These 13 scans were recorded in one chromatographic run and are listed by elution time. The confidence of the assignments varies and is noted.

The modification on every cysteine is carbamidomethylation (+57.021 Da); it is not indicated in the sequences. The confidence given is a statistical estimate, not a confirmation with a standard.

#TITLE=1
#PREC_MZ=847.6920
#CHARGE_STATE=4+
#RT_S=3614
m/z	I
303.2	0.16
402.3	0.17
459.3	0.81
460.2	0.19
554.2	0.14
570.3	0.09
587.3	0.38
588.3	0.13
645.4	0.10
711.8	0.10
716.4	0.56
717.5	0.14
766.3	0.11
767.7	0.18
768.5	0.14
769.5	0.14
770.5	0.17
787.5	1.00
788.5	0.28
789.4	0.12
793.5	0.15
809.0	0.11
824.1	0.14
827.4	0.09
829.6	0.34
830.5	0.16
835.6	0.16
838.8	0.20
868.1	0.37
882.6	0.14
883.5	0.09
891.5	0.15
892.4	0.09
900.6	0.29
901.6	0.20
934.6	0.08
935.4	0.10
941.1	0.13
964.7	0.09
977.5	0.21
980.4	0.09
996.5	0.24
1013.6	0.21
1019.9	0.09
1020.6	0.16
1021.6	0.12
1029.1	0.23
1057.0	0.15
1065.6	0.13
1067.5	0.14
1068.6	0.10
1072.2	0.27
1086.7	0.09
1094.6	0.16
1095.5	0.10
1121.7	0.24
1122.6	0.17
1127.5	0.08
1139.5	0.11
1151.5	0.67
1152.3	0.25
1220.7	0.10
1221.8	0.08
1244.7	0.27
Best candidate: LGDSVTTDHISPAGAIKPDSPAGLWLAEQGVQR picked at isotope +1
Confidence in the match: 0.90
Theoretical neutral mass: 3385.7266 Da | Explained intensity: 43% | Backbone bonds with an ion: 9 of 32 | From protein: Aconitate hydratase (acnA, U1GJL3) | Protein positions: 662-694
Fragment assignments: {"787.5": "y7", "459.3": "y4", "1151.5": "b24(2+)", "716.4": "y6", "587.3": "y5", "900.6": "y8", "788.5": "y7 iso1", "901.6": "y8 iso1", "460.2": "y4 iso1", "402.3": "y3", "303.2": "y2", "1094.6": "b23(2+)", "1057.0": "b22-18(2+)", "717.5": "y6 iso1", "588.3": "y5 iso1", "1086.7": "y9", "570.3": "y5-17"}

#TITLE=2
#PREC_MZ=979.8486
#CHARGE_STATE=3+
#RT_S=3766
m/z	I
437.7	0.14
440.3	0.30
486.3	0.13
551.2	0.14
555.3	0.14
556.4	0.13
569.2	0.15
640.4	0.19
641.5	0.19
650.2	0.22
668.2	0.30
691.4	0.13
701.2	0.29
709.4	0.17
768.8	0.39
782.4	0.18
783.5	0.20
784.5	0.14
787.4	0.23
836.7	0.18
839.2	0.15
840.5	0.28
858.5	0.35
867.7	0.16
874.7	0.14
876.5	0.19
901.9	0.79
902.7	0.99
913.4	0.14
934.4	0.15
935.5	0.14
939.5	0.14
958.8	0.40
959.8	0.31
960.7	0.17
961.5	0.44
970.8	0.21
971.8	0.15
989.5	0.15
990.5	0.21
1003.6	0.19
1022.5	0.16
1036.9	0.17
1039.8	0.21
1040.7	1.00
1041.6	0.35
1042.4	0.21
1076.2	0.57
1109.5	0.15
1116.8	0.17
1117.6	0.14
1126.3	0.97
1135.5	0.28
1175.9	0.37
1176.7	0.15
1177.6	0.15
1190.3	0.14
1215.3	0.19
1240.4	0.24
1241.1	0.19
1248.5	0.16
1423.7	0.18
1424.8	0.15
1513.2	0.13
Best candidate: LSSGIEVTAYIPGIGHN[Deamidated]LQEHSM[Oxidation]VLVR
Confidence in the match: 0.45
Next best: LSSGIEVTAYIPGIGHNLQ[Deamidated]EHSM[Oxidation]VLVR - 0.25
The peaks do not settle the modification site.
Fragment assignments (top candidate): {"1040.7": "y18(2+)", "902.7": "y16(2+)", "1126.3": "y20(2+)", "1076.2": "y19(2+)", "958.8": "y17(2+)", "768.8": "y13(2+)", "1175.9": "y21(2+)", "858.5": "b9", "440.3": "b5-18", "701.2": "b14(2+)", "840.5": "b9-18 or y7-17", "787.4": "b8", "1241.1": "y22(2+)", "1003.6": "b10-18", "1109.5": "b21(2+)", "913.4": "y25(3+)", "486.3": "y4"}

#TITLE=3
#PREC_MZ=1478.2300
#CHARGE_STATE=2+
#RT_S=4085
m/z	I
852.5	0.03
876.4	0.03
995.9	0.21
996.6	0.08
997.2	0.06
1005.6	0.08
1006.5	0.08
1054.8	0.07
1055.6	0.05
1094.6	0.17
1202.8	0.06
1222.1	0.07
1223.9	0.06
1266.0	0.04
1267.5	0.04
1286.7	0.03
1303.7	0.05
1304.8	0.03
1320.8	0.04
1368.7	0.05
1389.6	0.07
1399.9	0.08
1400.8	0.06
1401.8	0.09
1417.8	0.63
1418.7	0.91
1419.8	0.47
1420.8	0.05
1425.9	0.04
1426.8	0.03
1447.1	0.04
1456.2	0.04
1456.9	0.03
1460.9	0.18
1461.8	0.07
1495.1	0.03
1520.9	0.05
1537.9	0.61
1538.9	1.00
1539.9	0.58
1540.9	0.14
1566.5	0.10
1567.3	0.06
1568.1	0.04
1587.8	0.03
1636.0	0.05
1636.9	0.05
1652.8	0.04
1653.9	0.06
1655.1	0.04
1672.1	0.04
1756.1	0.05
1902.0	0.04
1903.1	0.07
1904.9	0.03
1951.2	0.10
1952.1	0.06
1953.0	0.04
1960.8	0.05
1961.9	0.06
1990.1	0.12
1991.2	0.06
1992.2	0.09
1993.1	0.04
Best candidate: RDAEAYLGEPVTN[Deamidated]AVITVPAYFSDAQ[Deamidated]R
Confidence in the match: 0.50
Fragment assignments: {"1538.9": "y14", "1417.8": "b13", "1539.9": "y14 iso1", "1460.9": "a14", "1951.2": "y18", "1399.9": "b13-18", "1005.6": "b9", "1952.1": "y18 iso1", "1653.9": "y15", "1636.0": "y15-18", "1520.9": "y14-18", "1368.7": "y12", "1655.1": "y15 iso1", "876.4": "b8", "1587.8": "b15"}

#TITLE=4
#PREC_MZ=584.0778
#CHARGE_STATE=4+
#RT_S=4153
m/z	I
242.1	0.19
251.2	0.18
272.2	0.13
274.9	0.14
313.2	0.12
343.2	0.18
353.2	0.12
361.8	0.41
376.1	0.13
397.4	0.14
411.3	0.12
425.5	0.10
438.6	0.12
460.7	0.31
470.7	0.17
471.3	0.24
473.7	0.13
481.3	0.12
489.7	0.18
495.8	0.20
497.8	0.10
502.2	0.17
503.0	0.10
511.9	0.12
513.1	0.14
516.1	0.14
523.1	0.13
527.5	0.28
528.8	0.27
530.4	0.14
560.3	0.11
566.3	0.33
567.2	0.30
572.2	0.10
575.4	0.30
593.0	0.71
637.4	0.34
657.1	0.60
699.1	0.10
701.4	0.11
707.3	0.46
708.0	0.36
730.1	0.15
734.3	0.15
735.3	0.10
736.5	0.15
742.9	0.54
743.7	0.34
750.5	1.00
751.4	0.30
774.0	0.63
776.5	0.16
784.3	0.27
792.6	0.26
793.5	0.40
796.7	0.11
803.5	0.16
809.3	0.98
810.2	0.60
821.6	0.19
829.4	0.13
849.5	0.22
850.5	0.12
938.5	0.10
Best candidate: LQAKPVIVATQMLESMIHAPR
Confidence in the match: 0.99
Theoretical neutral mass: 2332.2759 Da | Explained intensity: 39% | Backbone bonds with an ion: 11 of 20
Fragment assignments: {"750.5": "b7", "593.0": "y10(2+)", "657.1": "y11(2+)", "742.9": "y13(2+)", "707.3": "y12(2+)", "637.4": "b6", "566.3": "y15(3+) or b11-18(2+)", "460.7": "b9(2+)", "751.4": "b7 iso1", "527.5": "y9(2+)", "792.6": "y14(2+)", "849.5": "b8", "242.1": "b2", "343.2": "y3", "272.2": "y2", "313.2": "b3", "850.5": "b8 iso1", "425.5": "b8(2+)"}

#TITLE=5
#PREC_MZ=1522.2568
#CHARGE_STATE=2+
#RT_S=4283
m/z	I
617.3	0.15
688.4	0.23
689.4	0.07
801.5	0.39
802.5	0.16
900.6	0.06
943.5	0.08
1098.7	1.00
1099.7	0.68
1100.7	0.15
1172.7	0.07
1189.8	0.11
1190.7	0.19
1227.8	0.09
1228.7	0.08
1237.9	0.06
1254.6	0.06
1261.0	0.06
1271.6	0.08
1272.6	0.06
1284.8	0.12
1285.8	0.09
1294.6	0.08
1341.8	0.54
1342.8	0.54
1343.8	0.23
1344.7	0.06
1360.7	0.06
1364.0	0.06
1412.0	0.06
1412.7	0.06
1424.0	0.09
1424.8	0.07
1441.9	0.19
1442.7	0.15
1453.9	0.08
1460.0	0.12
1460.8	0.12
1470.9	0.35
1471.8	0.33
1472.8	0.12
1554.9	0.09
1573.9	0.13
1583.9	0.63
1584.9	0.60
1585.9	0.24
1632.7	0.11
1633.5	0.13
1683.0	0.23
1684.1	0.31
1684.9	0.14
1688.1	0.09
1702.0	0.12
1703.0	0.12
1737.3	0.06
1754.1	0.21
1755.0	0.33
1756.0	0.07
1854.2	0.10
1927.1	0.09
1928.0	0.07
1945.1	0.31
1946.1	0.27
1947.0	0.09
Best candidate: AVGIDLGTTN[Deamidated]SCVAVLEGGEPTVIANAEGAR picked at isotope +1
Confidence in the match: 0.90
Theoretical neutral mass: 3041.4975 Da | Explained intensity: 71% | Backbone bonds with an ion: 15 of 30 | From protein: Chaperone protein DnaK (dnaK, U1FCX6) | Protein positions: 4-34
Fragment assignments: {"1098.7": "y11", "1099.7": "y11 iso1", "1583.9": "y16", "1584.9": "y16 iso1", "1342.8": "b14-18 or y27-18(2+)", "1341.8": "y14", "801.5": "y8", "1470.9": "y15", "1471.8": "y15 iso1", "1945.1": "b20", "1946.1": "b20 iso1", "1683.0": "y17", "688.4": "y7", "1754.1": "y18", "1190.7": "b12", "1441.9": "b15-18", "802.5": "y8 iso1", "617.3": "y6", "1442.7": "b15-18 iso1", "1702.0": "b17", "1703.0": "b17 iso1", "1284.8": "y13", "1285.8": "y13 iso1", "1554.9": "b16-18", "1227.8": "y12", "1453.9": "y15-17", "1228.7": "y12 iso1", "1271.6": "b13-18", "943.5": "b10", "1172.7": "b12-18", "689.4": "y7 iso1", "1360.7": "b14", "1237.9": "y25(2+)", "900.6": "y9"}

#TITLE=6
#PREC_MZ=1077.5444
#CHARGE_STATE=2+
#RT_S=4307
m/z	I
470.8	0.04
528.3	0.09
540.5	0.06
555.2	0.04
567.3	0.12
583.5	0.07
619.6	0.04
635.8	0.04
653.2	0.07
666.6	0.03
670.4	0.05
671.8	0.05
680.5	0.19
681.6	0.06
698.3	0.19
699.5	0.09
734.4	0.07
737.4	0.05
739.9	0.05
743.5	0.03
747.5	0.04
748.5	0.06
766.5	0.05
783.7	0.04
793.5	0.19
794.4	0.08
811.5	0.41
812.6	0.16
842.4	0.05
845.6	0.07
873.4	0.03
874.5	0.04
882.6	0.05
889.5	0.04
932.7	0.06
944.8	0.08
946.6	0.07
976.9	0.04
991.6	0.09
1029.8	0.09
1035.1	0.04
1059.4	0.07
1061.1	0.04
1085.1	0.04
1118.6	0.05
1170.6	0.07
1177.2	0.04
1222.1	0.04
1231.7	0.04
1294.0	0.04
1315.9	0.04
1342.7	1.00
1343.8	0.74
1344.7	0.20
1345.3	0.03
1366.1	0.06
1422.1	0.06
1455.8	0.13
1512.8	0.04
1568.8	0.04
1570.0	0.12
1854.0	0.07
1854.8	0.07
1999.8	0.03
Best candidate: N[Deamidated]GIGELLIPENEPGSSIMPGK picked at isotope +1
Confidence in the match: 0.55
Fragment assignments: {"1342.7": "y13", "1343.8": "y13 iso1", "811.5": "b8", "793.5": "b8-18", "680.5": "b7-18", "698.3": "b7", "812.6": "b8 iso1", "1455.8": "y14", "567.3": "b6-18", "528.3": "y5-17", "699.5": "b7 iso1", "670.4": "a7", "671.8": "y13(2+)", "1568.8": "y15", "783.7": "a8", "873.4": "y9"}

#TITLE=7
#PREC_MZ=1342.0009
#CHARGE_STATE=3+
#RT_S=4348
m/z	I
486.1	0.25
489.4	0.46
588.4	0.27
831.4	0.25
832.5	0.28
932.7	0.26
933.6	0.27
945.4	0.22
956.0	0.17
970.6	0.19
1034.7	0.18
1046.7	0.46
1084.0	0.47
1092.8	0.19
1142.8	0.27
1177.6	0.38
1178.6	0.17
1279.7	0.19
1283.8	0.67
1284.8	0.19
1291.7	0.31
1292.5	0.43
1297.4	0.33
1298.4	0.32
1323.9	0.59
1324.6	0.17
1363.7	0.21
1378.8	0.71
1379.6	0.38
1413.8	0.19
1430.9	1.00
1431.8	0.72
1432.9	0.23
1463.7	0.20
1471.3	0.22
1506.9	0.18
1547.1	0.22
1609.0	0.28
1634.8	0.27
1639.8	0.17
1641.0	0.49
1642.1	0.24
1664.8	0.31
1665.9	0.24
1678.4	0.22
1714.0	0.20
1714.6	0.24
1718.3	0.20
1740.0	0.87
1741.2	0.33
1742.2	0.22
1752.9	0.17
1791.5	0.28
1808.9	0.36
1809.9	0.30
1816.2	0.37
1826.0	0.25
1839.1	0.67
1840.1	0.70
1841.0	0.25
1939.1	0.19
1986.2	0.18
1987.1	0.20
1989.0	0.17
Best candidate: AADEVIAGKLDAEFPLVVFQTGSGTQSNMNTNEVISNR picked at isotope +1
Confidence in the match: 0.80
Fragment assignments: {"1430.9": "b14", "1740.0": "b17", "1431.8": "b14 iso1", "1378.8": "y12", "1840.1": "b18 iso1", "1839.1": "b18", "1283.8": "b13", "1641.0": "b16", "489.4": "y4", "1046.7": "y9", "1177.6": "y10", "1379.6": "y12 iso1", "1808.9": "y17", "1297.4": "y24(2+)", "1664.8": "y15", "1291.7": "y11", "1809.9": "y17 iso1", "1142.8": "y21(2+)", "588.4": "y5", "932.7": "y8", "831.4": "y7", "1642.1": "b16 iso1", "1665.9": "y15 iso1", "1987.1": "b19 iso1", "1718.3": "b33(2+)", "1284.8": "b13 iso1", "1413.8": "b14-17", "1506.9": "y13", "1986.2": "b19", "1178.6": "y10 iso1"}

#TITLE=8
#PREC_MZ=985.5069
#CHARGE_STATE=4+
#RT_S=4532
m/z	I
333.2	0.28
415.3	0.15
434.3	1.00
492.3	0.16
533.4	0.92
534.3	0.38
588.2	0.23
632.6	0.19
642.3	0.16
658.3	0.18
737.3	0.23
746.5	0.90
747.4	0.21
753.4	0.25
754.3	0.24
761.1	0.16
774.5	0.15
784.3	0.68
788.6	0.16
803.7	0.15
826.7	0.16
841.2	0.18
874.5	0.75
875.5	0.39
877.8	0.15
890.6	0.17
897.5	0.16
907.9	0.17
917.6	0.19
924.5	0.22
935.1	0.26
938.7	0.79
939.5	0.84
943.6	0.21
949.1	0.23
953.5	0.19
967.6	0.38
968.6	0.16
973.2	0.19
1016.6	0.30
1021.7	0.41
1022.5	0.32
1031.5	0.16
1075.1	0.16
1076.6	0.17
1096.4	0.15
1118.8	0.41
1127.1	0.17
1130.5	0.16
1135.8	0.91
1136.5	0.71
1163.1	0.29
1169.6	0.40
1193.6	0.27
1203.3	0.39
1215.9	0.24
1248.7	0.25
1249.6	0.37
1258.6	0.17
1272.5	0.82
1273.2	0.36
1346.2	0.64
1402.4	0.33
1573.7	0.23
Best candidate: unidentified

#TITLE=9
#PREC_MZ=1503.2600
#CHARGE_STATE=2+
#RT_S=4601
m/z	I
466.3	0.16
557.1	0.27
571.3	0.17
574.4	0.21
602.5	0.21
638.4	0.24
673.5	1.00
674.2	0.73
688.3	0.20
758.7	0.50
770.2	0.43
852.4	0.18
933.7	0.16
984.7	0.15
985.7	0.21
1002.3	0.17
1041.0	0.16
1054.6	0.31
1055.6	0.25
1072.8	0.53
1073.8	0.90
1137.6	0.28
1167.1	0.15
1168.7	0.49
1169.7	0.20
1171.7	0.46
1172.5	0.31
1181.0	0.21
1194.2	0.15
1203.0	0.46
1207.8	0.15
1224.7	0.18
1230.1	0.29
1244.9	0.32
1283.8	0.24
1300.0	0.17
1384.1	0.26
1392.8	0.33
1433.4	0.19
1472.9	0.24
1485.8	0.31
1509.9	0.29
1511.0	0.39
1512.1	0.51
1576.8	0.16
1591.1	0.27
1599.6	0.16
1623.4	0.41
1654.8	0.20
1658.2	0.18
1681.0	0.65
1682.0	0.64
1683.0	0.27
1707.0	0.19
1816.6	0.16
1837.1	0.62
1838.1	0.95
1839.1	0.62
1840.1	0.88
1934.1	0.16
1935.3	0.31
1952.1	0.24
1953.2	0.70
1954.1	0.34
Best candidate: AGVQVFAPEPGN[Deamidated]GVGN[Deamidated]PIQVAQDAIAEAQR
Confidence in the match: 0.65
Next best: AGVQVFAPEPGN[Deamidated]GVGNPIQ[Deamidated]VAQDAIAEAQR - 0.10
The peaks do not settle the modification site.
Fragment assignments (top candidate): {"673.5": "b7", "1838.1": "y18", "1953.2": "y19", "1682.0": "y16", "1839.1": "y18 iso1", "1072.8": "y10", "758.7": "y7", "1168.7": "b12", "1171.7": "y11", "1203.0": "y24(2+)", "1954.1": "y19 iso1", "1172.5": "y11 iso1", "1509.9": "y14", "1683.0": "y16 iso1", "602.5": "b6", "574.4": "y5", "1169.7": "b12 iso1", "1707.0": "b18", "1300.0": "y12", "1576.8": "b17-17", "1934.1": "b20", "1207.8": "b13-18", "1167.1": "y23(2+)", "984.7": "y9-17"}

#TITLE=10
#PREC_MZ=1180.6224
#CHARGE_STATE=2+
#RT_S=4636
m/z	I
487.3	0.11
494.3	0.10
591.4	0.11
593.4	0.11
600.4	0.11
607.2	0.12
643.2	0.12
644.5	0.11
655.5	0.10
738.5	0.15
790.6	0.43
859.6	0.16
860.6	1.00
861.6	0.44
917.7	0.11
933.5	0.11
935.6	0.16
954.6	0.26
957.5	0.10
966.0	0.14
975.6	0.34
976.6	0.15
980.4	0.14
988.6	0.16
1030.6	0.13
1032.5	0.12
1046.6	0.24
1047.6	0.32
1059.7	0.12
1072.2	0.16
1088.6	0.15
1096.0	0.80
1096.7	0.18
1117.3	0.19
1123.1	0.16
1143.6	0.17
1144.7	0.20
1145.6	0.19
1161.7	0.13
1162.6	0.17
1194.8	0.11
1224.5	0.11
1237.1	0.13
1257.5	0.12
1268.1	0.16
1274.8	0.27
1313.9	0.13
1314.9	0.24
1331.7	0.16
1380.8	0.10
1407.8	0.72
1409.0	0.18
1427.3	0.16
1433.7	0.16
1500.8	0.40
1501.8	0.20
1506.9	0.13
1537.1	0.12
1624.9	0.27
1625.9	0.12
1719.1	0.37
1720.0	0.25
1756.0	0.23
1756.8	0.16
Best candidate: GIPQIEVSFDIDAN[Deamidated]GIVHVHAK
Confidence in the match: 0.90
Theoretical neutral mass: 2359.2172 Da | Explained intensity: 34% | Backbone bonds with an ion: 7 of 21 | From protein: Chaperone protein DnaK (dnaK, U1FCX6) | Protein positions: 440-461
Fragment assignments: {"860.6": "y8", "1096.0": "y20(2+)", "861.6": "y8 iso1", "1500.8": "b14", "975.6": "y9", "1274.8": "y12", "954.6": "b9-17", "1046.6": "y10", "1501.8": "b14 iso1", "976.6": "y9 iso1", "1161.7": "y11", "591.4": "y5", "957.5": "y9-18"}

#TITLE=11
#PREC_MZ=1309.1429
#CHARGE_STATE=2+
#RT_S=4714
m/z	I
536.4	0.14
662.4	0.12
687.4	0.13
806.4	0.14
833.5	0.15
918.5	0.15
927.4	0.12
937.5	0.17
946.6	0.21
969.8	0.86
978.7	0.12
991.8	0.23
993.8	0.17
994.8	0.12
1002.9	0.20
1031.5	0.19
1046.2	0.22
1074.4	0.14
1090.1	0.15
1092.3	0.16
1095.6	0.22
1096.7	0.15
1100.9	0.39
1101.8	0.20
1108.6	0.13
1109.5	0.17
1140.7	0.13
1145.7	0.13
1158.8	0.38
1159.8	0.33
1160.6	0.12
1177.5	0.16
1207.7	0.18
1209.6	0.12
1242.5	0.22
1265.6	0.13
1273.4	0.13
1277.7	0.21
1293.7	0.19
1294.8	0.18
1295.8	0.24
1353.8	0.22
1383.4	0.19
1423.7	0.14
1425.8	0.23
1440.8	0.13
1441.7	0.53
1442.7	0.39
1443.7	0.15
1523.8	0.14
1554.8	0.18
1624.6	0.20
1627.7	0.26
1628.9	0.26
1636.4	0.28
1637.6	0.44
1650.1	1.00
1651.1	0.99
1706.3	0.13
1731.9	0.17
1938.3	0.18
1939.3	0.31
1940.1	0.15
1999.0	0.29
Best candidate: AYAAAIEQATSVFWN[Deamidated]GPM[Oxidation]GVFEIK
Confidence in the match: 0.25
Fragment assignments: {"1441.7": "y12", "1442.7": "y12 iso1", "1627.7": "y14", "918.5": "y8-18", "1423.7": "y12-18", "536.4": "y4", "1523.8": "y13-17", "1108.6": "y10", "662.4": "a7"}

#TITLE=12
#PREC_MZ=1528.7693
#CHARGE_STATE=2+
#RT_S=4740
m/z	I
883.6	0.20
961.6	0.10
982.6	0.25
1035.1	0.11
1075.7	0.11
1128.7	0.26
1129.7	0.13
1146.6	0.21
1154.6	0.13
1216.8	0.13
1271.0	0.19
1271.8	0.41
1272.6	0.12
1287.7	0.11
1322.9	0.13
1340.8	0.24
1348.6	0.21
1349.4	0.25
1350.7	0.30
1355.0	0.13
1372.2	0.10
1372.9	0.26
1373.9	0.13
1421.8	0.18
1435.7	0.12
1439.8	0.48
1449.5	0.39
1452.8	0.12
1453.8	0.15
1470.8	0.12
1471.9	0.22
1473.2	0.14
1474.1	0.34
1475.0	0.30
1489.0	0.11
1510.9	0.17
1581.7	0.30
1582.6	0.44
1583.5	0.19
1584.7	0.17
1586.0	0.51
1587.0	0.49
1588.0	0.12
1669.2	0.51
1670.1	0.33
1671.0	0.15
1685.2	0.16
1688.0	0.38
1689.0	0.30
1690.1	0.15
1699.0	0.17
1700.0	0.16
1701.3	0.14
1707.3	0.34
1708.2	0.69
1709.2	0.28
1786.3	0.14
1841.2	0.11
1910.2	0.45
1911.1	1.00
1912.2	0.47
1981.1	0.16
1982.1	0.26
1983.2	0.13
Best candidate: GLATGLGDEGGFAPN[Deamidated]LPSNAAALDLICEAIK
Confidence in the match: 0.55
Next best: GLATGLGDEGGFAPNLPSN[Deamidated]AAALDLICEAIK - 0.30
The peaks do not settle the modification site.
From protein: Enolase (eno, U1F899) | Protein positions: 197-227
Fragment assignments (top candidate): {"1911.1": "y18", "1586.0": "y15", "1587.0": "y15 iso1", "1912.2": "y18 iso1", "1128.7": "b13-18 or y10-17", "1982.1": "y19", "1340.8": "b15-18", "1471.9": "b16 or y14-17", "1146.6": "b13", "1699.0": "y16", "1700.0": "y16 iso1", "1453.8": "b16-18", "1216.8": "y11", "1470.8": "y14-18", "1075.7": "b12", "1489.0": "y14", "1287.7": "y12", "961.6": "y8"}

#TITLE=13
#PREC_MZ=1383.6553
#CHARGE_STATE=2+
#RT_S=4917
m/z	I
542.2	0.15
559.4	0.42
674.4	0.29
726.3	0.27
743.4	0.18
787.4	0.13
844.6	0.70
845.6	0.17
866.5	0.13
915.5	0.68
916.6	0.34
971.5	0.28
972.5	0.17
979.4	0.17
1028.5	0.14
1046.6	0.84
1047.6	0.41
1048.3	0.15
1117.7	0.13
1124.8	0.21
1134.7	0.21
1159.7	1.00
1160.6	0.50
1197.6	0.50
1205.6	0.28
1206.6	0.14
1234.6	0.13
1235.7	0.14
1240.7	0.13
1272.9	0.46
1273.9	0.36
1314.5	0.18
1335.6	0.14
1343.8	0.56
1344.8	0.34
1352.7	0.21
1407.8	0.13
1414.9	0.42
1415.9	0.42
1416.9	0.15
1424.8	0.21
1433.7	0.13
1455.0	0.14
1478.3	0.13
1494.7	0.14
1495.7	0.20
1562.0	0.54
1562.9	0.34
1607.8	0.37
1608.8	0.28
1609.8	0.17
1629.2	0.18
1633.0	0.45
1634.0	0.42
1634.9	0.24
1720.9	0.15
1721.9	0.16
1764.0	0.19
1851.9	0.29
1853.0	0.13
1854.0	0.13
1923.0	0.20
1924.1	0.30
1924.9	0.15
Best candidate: CPDPSAN[Deamidated]PYMAFAAILMAGIDGIQNK
Confidence in the match: 0.90
Theoretical neutral mass: 2765.2863 Da | Explained intensity: 77% | Backbone bonds with an ion: 15 of 25 | From protein: Glutamine synthetase (H641_07422, U1F9V5) | Protein positions: 365-390
Fragment assignments: {"1159.7": "y11", "1046.6": "y10", "844.6": "y8", "915.5": "y9", "1343.8": "y13", "1562.0": "y15", "1160.6": "y11 iso1", "1197.6": "y23(2+)", "1272.9": "y12", "1633.0": "y16", "1634.0": "y16 iso1", "1415.9": "y14 iso1", "559.4": "y5", "1414.9": "y14", "1047.6": "y10 iso1", "1607.8": "b15", "1273.9": "y12 iso1", "1344.8": "y13 iso1", "916.6": "y9 iso1", "1562.9": "y15 iso1", "674.4": "y6", "1851.9": "b17", "1205.6": "b11", "1608.8": "b15 iso1", "726.3": "b7-17", "1352.7": "b12", "1134.7": "b10", "1923.0": "b18", "1764.0": "y17", "743.4": "b7", "845.6": "y8 iso1", "1721.9": "b16 iso1", "1720.9": "b16", "1028.5": "y10-18", "1335.6": "b12-17", "1206.6": "b11 iso1", "1494.7": "b14", "787.4": "y7", "1853.0": "b17 iso1"}

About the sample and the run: Source species: Cutibacterium granulosum DSM 20700. Cleavage enzyme: trypsin. Instrument = Orbitrap Fusion Lumos; fragmentation = CID. MS2 resolution: low (0.5 m/z tolerance).